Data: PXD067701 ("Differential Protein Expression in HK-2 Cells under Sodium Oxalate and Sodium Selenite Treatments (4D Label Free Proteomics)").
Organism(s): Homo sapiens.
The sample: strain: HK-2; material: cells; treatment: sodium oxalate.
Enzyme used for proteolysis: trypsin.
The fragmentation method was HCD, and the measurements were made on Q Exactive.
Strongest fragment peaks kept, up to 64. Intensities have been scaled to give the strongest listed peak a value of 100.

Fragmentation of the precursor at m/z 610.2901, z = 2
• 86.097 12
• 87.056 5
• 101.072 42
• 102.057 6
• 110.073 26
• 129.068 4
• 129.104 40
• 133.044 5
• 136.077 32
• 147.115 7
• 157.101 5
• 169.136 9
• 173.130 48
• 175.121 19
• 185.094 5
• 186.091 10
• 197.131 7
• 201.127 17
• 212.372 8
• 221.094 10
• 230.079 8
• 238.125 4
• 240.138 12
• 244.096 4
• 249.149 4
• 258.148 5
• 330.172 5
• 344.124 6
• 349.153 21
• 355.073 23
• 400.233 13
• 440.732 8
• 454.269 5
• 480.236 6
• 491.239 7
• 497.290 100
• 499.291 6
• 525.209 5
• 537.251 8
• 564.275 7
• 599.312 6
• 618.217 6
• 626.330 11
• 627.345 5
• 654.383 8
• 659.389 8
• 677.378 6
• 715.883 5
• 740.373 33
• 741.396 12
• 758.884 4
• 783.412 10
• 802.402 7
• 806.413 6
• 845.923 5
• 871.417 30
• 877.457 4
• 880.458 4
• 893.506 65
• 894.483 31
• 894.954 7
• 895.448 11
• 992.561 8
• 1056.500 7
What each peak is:
175.121	y1 +R
400.233	y4 +PGA
497.290	y5 +P
249.149	y5++
626.330	y6 +E
740.373	y7 +N
871.417	y8 +M
1056.500	y10 +GQ
221.094	b2 +YG
349.153	b3 +Q
491.239	y9-H2O++
87.056	immonium N
101.072	immonium Q
102.057	immonium E
136.077	immonium Y
First choice: YGQMNEPPGAR
Probability correct: 99%
Alternatives: none
Elemental formula: C51H78N16O17S; Calculated monoisotopic mass: 1218.5452 Da; Error: +16.8 ppm; Matched intensity: 39%; Bond coverage: 8 of 10; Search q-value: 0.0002; Protein's organism: Homo sapiens; Specificity: one end was not made by the enzyme; Order taken from the database: P8-A10